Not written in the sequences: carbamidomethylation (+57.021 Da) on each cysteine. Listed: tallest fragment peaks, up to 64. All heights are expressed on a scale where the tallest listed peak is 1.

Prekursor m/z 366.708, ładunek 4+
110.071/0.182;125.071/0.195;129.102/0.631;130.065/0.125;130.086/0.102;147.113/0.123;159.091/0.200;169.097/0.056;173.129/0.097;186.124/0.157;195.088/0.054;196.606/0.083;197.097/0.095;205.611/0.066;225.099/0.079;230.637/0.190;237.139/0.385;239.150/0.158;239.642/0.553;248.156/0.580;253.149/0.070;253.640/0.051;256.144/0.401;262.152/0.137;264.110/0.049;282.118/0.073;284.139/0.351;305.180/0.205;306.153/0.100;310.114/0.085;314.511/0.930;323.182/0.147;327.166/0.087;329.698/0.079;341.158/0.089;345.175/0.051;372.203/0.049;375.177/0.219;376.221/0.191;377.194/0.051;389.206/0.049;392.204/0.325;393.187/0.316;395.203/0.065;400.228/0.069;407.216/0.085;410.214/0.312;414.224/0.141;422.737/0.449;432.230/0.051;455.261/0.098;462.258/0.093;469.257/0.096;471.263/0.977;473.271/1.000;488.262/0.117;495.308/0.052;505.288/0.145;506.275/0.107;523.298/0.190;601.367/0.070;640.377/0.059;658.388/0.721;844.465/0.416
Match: KGHSLPWGKPAGTK [0.99]
Modified residues: none; Molecular formula: C67H106N20O17; Monoisotopic mass: 1462.8045 Da; Matched intensity: 80%; Bond coverage: 11 of 13; Precursor neutral mass: 1462.803 Da; Order not fixed by the main ion series: K1-G2, G12-T13
Annotated peaks: 147.113: y1 | 305.180: y3 | 376.221: y4 | 473.271: y5 | 237.139: y5^2 | 601.367: y6 | 658.388: y7 | 329.698: y7^2 | 844.465: y8 | 422.737: y8^2 | 471.263: y9^2 | 314.511: y9^3 | 186.124: b2 | 323.182: b3 | 410.214: b4 | 205.611: b4^2 | 523.298: b5 | 262.152: b5^2 | 432.230: b8^2 | 129.102: y1-H2O | 130.086: y1-NH3 | 455.261: y5-H2O | 640.377: y7-H2O | 414.224: y8-NH3^2 | 462.258: y9-H2O^2 | 169.097: b2-NH3 | 306.153: b3-NH3 | 392.204: b4-H2O | 393.187: b4-NH3 | 196.606: b4-H2O^2 | 197.097: b4-NH3^2 | 505.288: b5-H2O | 506.275: b5-NH3 | 253.149: b5-H2O^2 | 253.640: b5-NH3^2 | 395.203: b7-NH3^2 | 195.088: int. GH | 225.099: int. HS | 256.144: int. PW-CO | 264.110: int. GHS-H2O | 282.118: int. GHS | 284.139: int. PW | 327.166: int. PAGT | 341.158: int. PWG | 372.203: int. WGK | 469.257: int. PWGK | 110.071: imm H | 159.091: imm W

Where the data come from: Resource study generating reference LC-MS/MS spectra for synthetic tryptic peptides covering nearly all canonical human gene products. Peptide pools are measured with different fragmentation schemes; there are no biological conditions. The peptide ions were fragmented by HCD. Source: synthetic peptides.